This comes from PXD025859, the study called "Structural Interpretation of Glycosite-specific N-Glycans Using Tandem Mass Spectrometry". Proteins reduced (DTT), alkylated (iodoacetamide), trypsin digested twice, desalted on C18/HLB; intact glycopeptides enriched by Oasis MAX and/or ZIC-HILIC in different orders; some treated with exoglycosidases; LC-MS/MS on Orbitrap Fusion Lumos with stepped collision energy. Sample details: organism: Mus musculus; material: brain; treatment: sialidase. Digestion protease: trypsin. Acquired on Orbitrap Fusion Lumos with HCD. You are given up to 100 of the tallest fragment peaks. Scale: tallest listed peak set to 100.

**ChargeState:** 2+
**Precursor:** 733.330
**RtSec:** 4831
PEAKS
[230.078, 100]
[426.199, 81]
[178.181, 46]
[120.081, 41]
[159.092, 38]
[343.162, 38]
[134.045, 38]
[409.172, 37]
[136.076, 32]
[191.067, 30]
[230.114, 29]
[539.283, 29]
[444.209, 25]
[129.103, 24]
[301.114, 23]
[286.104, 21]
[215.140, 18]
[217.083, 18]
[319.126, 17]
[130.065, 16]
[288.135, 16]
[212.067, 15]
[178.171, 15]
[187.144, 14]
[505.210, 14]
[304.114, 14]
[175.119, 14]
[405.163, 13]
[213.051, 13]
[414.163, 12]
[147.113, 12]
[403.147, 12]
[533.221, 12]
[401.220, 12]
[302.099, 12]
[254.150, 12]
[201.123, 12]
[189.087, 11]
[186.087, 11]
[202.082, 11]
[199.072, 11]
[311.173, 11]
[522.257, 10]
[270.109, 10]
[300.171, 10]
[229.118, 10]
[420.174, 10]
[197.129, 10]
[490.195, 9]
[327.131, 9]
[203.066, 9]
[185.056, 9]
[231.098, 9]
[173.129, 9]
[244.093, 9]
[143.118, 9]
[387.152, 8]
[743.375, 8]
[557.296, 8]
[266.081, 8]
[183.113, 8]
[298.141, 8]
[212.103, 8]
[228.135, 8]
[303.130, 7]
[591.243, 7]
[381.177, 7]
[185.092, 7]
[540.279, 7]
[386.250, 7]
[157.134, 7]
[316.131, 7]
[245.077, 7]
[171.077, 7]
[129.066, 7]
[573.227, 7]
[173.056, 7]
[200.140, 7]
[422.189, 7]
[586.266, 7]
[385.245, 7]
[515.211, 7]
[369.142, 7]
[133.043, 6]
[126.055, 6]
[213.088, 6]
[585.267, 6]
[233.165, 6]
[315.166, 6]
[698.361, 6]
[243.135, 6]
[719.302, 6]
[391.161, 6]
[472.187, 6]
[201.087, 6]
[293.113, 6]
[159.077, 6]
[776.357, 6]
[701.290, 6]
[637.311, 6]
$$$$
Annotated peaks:
m/z 230.078: b2
m/z 426.199: b4-H2O
m/z 159.092: immonium W
m/z 343.162: b3
m/z 134.045: y1
m/z 191.067: y2
m/z 539.283: b5-H2O
m/z 444.209: b4
m/z 301.114: y3-H2O
m/z 286.104: int. TSD-H2O
m/z 319.126: y3
m/z 212.067: b2-H2O
m/z 304.114: int. TSD
m/z 405.163: int. TSDT
m/z 213.051: b2-NH3
m/z 403.147: y4-NH3
m/z 401.220: int. TLW
m/z 302.099: y3-NH3
m/z 202.082: a2
m/z 420.174: y4
m/z 490.195: int. WTSD
m/z 743.375: b6
m/z 557.296: b5
m/z 173.056: y2-H2O
m/z 315.166: a3
ID: DNLTLWTSDTQGD
Confidence in the match: 99%
Chemical formula: C61H92N16O26
Share of listed intensity explained: 42%
Bond coverage: 9 of 12
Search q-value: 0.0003
Termini: one end was not made by the enzyme
Residues whose order the peaks leave open: D1-N2, T7-D9